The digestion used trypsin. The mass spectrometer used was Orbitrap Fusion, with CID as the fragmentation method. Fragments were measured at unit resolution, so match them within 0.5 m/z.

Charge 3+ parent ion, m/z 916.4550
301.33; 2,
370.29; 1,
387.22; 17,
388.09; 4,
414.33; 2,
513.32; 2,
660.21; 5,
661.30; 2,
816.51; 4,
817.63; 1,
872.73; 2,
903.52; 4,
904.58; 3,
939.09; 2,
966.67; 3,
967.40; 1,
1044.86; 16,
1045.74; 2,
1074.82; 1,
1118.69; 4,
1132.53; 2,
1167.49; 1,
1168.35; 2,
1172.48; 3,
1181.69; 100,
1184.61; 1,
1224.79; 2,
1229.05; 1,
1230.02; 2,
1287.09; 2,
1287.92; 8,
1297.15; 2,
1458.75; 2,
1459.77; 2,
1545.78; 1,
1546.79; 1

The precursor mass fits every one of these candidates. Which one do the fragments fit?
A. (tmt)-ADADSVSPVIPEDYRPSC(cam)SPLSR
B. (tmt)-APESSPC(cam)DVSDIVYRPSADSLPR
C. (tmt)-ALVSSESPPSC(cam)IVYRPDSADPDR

Choice C ((tmt)-ALVSSESPPSC(cam)IVYRPDSADPDR). Counting the matched b and y ions gives 4 for A, 5 for B and 15 for C.

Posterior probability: 99%
Labelled peaks: y3 387.22 | y3 M+1 388.09 | b2 414.33 | y6 660.21 | y6 M+1 661.30 | b6 816.51 | b6 M+1 817.63 | b7 903.52 | b7 M+1 904.58 | y17(2+) 966.67 | b17(2+) 1044.86 | b10 1184.61 | b22(2+) 1287.09